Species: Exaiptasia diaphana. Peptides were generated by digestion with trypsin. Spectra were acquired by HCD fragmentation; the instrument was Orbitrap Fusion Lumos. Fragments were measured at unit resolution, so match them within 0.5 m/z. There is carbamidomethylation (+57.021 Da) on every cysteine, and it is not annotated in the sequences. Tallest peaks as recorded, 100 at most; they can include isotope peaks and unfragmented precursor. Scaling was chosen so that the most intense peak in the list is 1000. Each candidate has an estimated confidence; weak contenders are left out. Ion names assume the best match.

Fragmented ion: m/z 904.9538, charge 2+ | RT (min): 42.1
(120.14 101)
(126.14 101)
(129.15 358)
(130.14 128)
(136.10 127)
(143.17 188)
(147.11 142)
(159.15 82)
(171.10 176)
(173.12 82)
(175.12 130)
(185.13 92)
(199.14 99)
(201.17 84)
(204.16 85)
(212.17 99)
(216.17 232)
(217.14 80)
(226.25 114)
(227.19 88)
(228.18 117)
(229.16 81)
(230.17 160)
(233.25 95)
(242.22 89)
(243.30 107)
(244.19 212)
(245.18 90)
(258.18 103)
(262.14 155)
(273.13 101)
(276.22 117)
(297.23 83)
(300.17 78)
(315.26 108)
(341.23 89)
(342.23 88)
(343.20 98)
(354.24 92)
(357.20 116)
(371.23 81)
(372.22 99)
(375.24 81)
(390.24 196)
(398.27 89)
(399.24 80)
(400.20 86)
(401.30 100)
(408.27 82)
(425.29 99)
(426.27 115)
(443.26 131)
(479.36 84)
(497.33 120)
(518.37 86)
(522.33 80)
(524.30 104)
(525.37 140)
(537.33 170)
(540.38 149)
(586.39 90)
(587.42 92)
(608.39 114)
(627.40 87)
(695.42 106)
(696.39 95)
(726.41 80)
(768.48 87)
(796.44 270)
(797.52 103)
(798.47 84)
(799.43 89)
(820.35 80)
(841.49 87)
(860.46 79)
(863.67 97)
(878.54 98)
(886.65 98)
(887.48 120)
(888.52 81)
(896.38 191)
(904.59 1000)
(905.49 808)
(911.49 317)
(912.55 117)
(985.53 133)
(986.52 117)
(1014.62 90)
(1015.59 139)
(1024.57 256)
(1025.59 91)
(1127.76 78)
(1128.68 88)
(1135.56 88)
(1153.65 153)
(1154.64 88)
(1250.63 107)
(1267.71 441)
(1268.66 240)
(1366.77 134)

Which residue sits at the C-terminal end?
Lysine (K)

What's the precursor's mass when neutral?
1807.893 Da. Working: subtract the proton mass 1.00728 from the m/z, then multiply by 2.

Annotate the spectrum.
  120.14 imm. F
  129.15 y1-18
  143.17 a2
  147.11 y1
  171.10 b2
  228.18 b3
  244.19 y2-18
  262.14 y2
  342.23 b4
  372.22 y3-18
  390.24 y3
  425.29 b5-18
  426.27 b5-17
  443.26 b5
  524.30 b6-18
  525.37 b6-17
  537.33 y4
  608.39 y5
  695.42 y6
  796.44 y7
  797.52 y7 13C
  896.38 precursor-18^2+
  911.49 y8
  912.55 y8 13C
  1024.57 y9
  1025.59 y9 13C
  1135.56 y10-18
  1153.65 y10
  1154.64 y10 13C
  1250.63 y11-17
  1267.71 y11
  1268.66 y11 13C
  1366.77 y12

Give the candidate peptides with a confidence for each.
GLGNTVNEIDTSAFKDK
ID confidence: almost certain

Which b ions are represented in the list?
b2, b3, b4 and b5.